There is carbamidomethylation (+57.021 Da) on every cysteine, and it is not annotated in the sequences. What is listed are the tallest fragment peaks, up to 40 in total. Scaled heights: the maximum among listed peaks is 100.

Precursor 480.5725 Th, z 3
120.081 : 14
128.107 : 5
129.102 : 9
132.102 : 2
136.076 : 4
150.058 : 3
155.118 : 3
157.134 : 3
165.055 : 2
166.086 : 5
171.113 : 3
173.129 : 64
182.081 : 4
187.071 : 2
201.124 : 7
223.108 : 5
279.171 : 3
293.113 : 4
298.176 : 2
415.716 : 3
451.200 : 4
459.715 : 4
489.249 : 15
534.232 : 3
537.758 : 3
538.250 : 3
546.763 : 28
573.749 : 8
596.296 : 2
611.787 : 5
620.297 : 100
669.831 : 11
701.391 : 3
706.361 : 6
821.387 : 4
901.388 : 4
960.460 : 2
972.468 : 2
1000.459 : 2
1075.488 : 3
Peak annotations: 166.09 -> y1 +F; 223.11 -> y2 +G; 706.36 -> y6; 821.39 -> y7 +D; 489.25 -> y8^2 +R; 546.76 -> y9^2 +D; 620.30 -> y10^2 +F; 669.83 -> y11^2 +V; 201.12 -> b2 +TV; 960.46 -> y8-NH3; 1075.49 -> y9-NH3; 537.76 -> y9-H2O^2; 538.25 -> y9-NH3^2; 611.79 -> y10-NH3^2; 173.13 -> a2; 534.23 -> internal-FDRD; 120.08 -> F immonium
Likeliest peptide: TVFDRDNNRVGF - high
Calculated monoisotopic mass: 1438.6953 Da; Precursor error: +0.2 ppm; Intensity explained: 78%; Cleavages seen: 8 of 11; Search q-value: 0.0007; From protein: Cathepsin D (CTSD, P07339); Protein positions: 395-406; Neutral mass: 1438.696 Da; Stretches of unproven order: N7-V10

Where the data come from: The sample was sourced from Homo sapiens. The sample was digested using chymotrypsin. Tandem mass spectra were obtained on Orbitrap Eclipse by means of HCD fragmentation.